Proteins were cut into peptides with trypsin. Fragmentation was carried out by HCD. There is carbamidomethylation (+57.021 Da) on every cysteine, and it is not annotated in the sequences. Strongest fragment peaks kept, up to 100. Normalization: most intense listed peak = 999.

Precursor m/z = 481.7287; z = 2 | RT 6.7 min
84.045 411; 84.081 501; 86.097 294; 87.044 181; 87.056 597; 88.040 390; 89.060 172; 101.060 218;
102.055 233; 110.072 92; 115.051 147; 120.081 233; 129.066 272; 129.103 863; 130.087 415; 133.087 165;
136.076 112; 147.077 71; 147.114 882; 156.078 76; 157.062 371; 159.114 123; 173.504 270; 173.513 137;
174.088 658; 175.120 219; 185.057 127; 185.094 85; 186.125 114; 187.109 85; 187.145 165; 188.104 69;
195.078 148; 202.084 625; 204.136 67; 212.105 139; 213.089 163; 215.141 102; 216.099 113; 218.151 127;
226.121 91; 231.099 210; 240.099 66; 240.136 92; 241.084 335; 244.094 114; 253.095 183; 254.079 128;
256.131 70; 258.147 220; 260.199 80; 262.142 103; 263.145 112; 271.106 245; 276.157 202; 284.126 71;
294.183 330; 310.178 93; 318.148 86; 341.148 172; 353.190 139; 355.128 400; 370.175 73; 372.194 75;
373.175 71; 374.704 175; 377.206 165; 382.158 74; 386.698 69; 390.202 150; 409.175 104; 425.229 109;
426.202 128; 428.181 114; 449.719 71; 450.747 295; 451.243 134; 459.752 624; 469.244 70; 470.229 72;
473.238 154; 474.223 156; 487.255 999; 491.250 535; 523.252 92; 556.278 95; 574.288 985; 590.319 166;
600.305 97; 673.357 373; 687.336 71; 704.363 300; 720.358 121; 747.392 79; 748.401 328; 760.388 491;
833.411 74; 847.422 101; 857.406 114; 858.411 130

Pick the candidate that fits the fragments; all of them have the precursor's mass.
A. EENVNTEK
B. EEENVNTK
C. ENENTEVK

A = EENVNTEK. b and y ions that find a matching peak: 7 for A, 3 for B and 4 for C.

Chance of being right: 0.99
Fragment assignments:
- 147.114: y1
- 129.103: y1-18
- 87.056: N immonium
- 491.250: y4
- 84.081: K-17 immonium
- 130.087: y1-17
- 84.045: E-18 immonium
- 355.128: b3-18
- 241.084: b2-18
- 704.363: y6
- 102.055: a1
- 258.147: y2-18
- 231.099: a2
- 276.157: y2
- 590.319: y5
- 377.206: y3
- 474.223: y4-17
- 473.238: y4-18
- 833.411: y7
- 687.336: y6-17